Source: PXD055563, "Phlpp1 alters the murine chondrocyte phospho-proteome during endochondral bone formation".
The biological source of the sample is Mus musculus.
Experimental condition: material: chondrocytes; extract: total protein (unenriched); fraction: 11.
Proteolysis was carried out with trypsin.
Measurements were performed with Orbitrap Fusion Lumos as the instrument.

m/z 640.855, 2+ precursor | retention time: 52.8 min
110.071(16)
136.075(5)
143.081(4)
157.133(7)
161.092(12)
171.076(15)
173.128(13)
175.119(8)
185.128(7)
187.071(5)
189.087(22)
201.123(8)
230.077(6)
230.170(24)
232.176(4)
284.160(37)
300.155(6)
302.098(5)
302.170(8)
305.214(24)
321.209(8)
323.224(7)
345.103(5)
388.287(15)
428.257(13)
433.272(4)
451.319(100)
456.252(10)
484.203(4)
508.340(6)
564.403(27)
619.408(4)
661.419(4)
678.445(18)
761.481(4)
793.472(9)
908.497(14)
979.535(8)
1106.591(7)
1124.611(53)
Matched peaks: 451.319 y1 +K(tmtpro), 564.403 y2 +L, 678.445 y3 +N, 793.472 y4 +D, 908.497 y5 +D, 979.535 y6 +A, 189.087 b2 +TS, 302.170 b3 +L, 661.419 y3-17, 171.076 b2-18, 284.160 b3-18, 161.092 a2, 157.133 int LA-28, 173.128 int SL-28, 185.128 int LA, 187.071 int AD, 201.123 int SL, 230.077 int DN, 300.155 int LAD, 302.098 int ADD, 345.103 int DDN, 305.214 tag ion
What it could be:
- TSLADDNLK(tmtpro) (99%)
Protein: Dystonin (Dst, Q91ZU6)
Protein positions: 6597-6605
Species: Mus musculus
Neutral mass: 1279.695 Da